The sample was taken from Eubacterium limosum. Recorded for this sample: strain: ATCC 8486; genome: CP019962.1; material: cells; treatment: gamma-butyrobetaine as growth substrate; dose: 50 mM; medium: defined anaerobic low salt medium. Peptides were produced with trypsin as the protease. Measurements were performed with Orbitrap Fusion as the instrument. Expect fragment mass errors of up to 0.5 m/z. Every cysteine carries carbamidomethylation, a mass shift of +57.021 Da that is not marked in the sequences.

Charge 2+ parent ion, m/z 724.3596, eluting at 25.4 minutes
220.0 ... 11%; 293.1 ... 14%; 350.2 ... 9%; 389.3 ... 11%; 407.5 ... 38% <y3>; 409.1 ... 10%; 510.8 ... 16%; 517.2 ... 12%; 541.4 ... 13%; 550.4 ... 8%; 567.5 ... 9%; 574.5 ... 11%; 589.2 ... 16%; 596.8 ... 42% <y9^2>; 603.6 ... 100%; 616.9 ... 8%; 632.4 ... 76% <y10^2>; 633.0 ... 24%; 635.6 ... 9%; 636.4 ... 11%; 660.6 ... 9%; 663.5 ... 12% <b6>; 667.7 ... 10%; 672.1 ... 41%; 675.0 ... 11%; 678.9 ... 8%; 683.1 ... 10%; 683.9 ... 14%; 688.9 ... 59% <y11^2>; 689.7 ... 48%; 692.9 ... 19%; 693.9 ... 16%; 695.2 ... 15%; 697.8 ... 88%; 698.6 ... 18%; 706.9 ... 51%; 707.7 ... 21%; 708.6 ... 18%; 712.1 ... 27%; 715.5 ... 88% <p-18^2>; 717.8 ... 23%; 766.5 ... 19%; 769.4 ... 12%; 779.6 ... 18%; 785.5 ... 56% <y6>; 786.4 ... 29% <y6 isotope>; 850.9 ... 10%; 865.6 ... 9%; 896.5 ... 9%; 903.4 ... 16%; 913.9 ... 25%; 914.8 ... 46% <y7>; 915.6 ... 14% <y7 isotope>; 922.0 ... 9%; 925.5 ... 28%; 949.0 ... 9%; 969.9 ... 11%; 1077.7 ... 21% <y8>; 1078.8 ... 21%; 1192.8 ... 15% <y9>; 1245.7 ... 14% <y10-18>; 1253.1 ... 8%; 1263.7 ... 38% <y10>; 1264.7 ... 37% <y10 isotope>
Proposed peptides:
- ALADYESYKPYK (prob. 99%)
PTMs: none | Molecular formula: C68H98N14O21 | Calculated monoisotopic mass: 1446.7031 Da | Error: +1.1 ppm | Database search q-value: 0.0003 | Residues the ladder does not order: S7-K9, P10-K12